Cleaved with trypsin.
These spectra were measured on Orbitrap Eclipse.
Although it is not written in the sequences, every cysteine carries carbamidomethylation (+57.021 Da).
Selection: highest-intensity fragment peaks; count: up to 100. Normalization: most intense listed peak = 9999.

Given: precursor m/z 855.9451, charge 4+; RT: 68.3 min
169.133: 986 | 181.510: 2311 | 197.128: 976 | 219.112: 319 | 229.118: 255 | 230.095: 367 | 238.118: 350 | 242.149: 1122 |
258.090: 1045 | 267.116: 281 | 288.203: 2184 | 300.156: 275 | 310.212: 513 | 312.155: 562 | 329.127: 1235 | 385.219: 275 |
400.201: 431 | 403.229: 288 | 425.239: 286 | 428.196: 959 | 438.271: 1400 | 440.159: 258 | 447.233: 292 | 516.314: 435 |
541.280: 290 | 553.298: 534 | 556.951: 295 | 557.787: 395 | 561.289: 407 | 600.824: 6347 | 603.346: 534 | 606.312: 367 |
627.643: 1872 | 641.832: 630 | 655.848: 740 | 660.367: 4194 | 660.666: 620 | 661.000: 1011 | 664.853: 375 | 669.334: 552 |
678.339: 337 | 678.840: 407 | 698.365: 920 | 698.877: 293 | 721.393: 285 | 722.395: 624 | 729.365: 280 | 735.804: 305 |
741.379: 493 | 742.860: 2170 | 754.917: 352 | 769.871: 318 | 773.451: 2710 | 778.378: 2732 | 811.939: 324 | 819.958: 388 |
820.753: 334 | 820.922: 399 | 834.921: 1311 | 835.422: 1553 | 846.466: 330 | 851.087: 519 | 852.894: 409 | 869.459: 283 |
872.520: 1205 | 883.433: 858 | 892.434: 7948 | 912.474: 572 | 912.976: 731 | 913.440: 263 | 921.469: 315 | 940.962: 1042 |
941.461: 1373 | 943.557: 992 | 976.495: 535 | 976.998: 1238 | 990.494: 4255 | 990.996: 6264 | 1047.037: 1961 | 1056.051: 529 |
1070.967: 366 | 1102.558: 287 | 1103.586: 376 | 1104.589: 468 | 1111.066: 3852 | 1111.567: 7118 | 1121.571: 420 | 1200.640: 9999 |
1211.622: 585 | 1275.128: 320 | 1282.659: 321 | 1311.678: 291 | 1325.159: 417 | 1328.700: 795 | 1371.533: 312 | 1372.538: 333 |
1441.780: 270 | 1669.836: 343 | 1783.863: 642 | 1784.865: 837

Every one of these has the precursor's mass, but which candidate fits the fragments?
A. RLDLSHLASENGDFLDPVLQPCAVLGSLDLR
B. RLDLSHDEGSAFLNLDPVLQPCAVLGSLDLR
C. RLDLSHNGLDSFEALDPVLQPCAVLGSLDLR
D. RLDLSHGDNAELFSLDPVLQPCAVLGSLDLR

Candidate C.

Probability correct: 99%
Peaks accounted for: {"288.20": "y2", "403.23": "y3", "516.31": "y4", "603.35": "y5", "660.37": "y6", "773.45": "y7", "872.52": "y8", "943.56": "y9", "1103.59": "y10", "1200.64": "y11", "600.82": "y11++", "1328.70": "y12", "664.85": "y12++", "1441.78": "y13", "721.39": "y13++", "385.22": "b3", "722.40": "b6", "447.23": "b8++", "1121.57": "b10", "561.29": "b10++", "678.34": "b12++", "742.86": "b13++", "778.38": "b14++", "834.92": "b15++", "556.95": "b15+++", "1783.86": "b16", "892.43": "b16++", "940.96": "b17++", "627.64": "b17+++", "990.49": "b18++", "660.67": "b18+++", "1047.04": "b19++", "698.37": "b19+++", "1111.07": "b20++", "1275.13": "b23++", "1311.68": "y12-NH3", "655.85": "y12-H2O++", "669.33": "b12-H2O++", "769.87": "b14-NH3++", "1102.56": "b20-NH3++", "169.13": "int. PV-CO", "197.13": "int. PV", "229.12": "int. LD", "230.10": "int. PC-CO", "242.15": "int. LQ", "258.09": "int. PC", "300.16": "int. ALD", "310.21": "int. PVL", "312.16": "int. DPV", "329.13": "int. PCA", "425.24": "int. LDPV", "428.20": "int. PCAV", "438.27": "int. PVLQ", "541.28": "int. PCAVL", "661.00": "b18+++ isotope", "678.84": "b12++ isotope", "835.42": "b15++ isotope", "941.46": "b17++ isotope", "991.00": "b18++ isotope", "1104.59": "y10 isotope", "1111.57": "b20++ isotope", "1784.87": "b16 isotope"}
Another precursor seems to contribute: YMDICHWMSFVESNNLLAPHMGLTVTEAR (4+), giving y8 846.47, y11 1211.62, y12 1282.66, b10 1371.53